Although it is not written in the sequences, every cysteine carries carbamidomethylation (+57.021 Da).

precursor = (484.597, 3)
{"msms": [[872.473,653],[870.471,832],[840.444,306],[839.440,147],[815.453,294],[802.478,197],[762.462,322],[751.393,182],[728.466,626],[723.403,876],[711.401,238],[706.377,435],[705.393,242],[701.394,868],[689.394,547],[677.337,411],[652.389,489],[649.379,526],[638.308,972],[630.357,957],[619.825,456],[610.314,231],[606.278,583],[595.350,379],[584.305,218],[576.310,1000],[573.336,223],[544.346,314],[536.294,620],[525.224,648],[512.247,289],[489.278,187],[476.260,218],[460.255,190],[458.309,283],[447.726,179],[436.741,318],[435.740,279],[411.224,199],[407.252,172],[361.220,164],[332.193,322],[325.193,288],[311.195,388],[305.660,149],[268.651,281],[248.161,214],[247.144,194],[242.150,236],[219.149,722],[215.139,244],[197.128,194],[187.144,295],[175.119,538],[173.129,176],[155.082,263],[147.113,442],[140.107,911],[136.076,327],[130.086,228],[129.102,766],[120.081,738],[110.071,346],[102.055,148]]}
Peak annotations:
* 147.113 = y1 +K
* 332.193 = y4 +GGA
* 573.336 = y6 +GK(prop)
* 630.357 = y7 +G
* 701.394 = y8 +A
* 525.224 = b6
* 638.308 = b7 +I
* 751.393 = b8 +I
* 129.102 = y1-18
* 130.086 = y1-17
* 610.314 = a7
* 242.150 = int. GAI
* 110.071 = immonium H
Match: MGHAGAIIAGGK(prop)GGAK
Assignment confidence: tentative
Neutral mass: 1450.769 Da

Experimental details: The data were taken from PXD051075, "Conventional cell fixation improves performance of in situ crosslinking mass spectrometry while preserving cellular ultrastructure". Species in the dataset: Escherichia coli and Homo sapiens. Recorded for this sample: strain: A549; material: cells; treatment: no fixation; dose: 1 mM labeling reagent; time: 30 min labeling; medium: Ham's F-12K with 10% FBS. Digestion was done with trypsin. Spectra from Orbitrap Eclipse, fragmentation method HCD.